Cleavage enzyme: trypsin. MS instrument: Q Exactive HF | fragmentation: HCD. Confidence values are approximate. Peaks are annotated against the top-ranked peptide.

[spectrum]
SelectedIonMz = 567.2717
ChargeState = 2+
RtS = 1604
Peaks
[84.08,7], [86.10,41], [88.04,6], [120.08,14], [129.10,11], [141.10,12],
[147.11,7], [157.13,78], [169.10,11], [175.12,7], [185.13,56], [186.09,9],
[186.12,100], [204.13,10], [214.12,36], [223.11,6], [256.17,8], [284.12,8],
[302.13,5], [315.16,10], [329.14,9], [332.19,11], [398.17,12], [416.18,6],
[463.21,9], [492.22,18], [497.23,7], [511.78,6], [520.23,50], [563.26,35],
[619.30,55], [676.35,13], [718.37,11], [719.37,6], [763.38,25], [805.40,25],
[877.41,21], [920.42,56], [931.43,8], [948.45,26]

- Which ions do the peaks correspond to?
  88.04: imm. D | 175.12: y1 | 186.09: internal GGA | 186.12: a2 | 214.12: b2 | 256.17: internal VVG | 284.12: internal VDS-H2O | 302.13: internal VDS | 329.14: b3 | 398.17: b4-H2O | 416.18: b4 | 463.21: y4 | 497.23: b5-H2O | 520.23: y5 | 619.30: y6 | 805.40: y8 | 920.42: y9

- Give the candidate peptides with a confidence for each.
  NVDSVVGGAC[Carbamidomethyl]R
ID confidence: very strong, 99%
Other possibilities: none

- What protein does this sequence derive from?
  Titin (Ttn, A2ASS6), residues 5009 to 5019.

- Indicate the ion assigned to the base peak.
  m/z: 186.12 | Ion: a2 | Description: the first 2 residues (NV), charge 1+, minus CO